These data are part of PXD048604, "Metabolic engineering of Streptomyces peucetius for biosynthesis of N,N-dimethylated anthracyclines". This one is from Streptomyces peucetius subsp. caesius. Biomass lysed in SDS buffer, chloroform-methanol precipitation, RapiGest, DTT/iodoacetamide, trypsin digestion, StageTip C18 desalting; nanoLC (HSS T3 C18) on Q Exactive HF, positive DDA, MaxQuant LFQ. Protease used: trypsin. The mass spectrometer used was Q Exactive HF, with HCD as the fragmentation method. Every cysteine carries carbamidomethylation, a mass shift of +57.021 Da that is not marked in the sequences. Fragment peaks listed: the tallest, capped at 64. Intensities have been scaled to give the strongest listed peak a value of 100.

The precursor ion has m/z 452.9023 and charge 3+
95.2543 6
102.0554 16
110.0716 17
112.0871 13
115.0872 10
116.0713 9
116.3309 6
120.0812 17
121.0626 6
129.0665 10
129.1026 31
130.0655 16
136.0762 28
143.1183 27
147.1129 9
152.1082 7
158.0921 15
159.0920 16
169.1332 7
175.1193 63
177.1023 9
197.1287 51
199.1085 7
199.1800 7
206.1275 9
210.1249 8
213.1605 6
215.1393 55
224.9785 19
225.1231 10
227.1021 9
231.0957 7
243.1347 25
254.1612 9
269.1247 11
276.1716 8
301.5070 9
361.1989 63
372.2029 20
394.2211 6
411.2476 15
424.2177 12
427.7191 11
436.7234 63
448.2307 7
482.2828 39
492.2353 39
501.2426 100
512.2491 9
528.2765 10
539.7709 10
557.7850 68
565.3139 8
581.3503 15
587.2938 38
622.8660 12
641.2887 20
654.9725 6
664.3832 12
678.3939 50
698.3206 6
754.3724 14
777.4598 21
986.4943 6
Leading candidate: ELLEERPEWR, probability 0.99
Mods: none
Precursor mass error: +1.3 ppm
Cleavages seen: 7 of 9
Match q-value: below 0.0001
Precursor neutral mass: 1355.685 Da
Assigned peaks:
102.0554	a1
112.0871	imm R-NH3
158.0921	y1-NH3
159.0920	imm W
175.1193	y1
199.1085	int. PE-CO
215.1393	a2
225.1231	b2-H2O
227.1021	int. PE
243.1347	b2
254.1612	int. RP
361.1989	y2
372.2029	y5(2+)
427.7191	y6-H2O(2+)
436.7234	y6(2+)
492.2353	y7-H2O(2+)
501.2426	y7(2+)
512.2491	int. EERP
528.2765	int. LEER
557.7850	y8(2+)
587.2938	y4
Further peaks fit a co-eluting peptide: LPRPVDVVAHVR, 3+, precursor 453.27. Ions: y3 411.2476, y4 482.2828, y5 581.3503, b6 678.3939, b7 777.4598